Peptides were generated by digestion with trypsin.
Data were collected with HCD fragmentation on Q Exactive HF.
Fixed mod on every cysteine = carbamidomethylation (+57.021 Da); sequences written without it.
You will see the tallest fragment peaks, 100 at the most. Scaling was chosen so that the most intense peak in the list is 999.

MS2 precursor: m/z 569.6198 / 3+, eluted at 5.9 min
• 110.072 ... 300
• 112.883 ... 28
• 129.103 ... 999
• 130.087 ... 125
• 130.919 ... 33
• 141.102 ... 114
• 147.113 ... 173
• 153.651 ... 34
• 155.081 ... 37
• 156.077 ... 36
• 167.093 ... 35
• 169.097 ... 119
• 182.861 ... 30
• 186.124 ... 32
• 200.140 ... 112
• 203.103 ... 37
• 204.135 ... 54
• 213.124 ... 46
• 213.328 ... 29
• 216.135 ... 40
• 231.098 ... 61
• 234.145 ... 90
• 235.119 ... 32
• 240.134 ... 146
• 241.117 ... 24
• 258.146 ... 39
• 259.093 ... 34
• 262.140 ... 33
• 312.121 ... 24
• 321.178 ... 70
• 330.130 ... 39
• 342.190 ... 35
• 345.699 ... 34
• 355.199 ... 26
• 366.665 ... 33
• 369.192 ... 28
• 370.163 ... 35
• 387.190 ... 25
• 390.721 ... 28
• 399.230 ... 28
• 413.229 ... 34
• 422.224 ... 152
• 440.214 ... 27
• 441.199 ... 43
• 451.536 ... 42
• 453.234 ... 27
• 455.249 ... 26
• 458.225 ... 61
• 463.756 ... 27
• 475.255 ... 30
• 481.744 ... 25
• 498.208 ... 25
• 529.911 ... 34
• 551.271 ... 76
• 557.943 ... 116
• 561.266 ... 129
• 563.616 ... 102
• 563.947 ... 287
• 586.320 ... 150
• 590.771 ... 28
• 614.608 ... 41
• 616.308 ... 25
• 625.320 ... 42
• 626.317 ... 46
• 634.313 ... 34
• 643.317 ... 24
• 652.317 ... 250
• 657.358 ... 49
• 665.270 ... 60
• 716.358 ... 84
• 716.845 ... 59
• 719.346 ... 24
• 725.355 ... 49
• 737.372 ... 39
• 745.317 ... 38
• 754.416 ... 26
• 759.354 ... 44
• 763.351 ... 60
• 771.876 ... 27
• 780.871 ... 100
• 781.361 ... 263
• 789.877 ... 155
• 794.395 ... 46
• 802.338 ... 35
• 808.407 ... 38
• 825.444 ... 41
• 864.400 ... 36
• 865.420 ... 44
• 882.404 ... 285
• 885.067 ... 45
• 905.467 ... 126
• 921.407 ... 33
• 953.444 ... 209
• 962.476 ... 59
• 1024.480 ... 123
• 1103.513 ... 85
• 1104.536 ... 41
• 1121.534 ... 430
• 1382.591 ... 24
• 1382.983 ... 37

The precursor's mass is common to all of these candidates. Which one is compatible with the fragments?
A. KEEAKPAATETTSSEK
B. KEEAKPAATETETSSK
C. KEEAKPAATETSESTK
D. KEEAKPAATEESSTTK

Which one? B, KEEAKPAATETETSSK. Match counts for b and y ions: 23 for A, 26 for B, 22 for C and 22 for D.

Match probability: 99%
Peak annotations:
- y(1)-H2O, 129.10
- y(1)-NH3, 130.09
- internal PA-CO, 141.10
- y(1), 147.11
- internal PA, 169.10
- internal AK, 200.14
- y(4)-NH3++, 203.10
- y(2)-H2O, 216.14
- internal TE, 231.10
- y(2), 234.15
- b(2)-H2O, 240.13
- b(2)-NH3, 241.12
- b(2), 258.15
- internal EE, 259.09
- internal EEA-H2O, 312.12
- y(3), 321.18
- internal EEA, 330.13
- b(6)++, 342.19
- b(7)-NH3++, 369.19
- b(3)-NH3, 370.16
- b(3), 387.19
- b(8)++, 413.23
- y(4), 422.22
- b(4)-H2O, 440.21
- b(4)-NH3, 441.20
- b(4), 458.23
- b(9)++, 463.76
- y(5), 551.27
- y(11)++, 561.27
- p-H2O+++, 563.62
- p-NH3+++, 563.95
- b(5), 586.32
- y(12)-H2O++, 616.31
- y(12)++, 625.32
- y(6)-H2O, 634.31
- b(12)++, 643.32
- y(6), 652.32
- y(14)-H2O++, 716.36
- y(14)-NH3++, 716.85
- y(14)++, 725.36
- b(7)-NH3, 737.37
- b(7), 754.42
- y(7)-H2O, 763.35
- b(15)-H2O++, 771.88
- b(15)++, 780.87
- y(7), 781.36
- y(15)++, 789.88
- b(8), 825.44
- y(8)-H2O, 864.40
- y(8), 882.40
- y(9), 953.44
- y(10), 1024.48
- y(11)-H2O, 1103.51
- y(11), 1121.53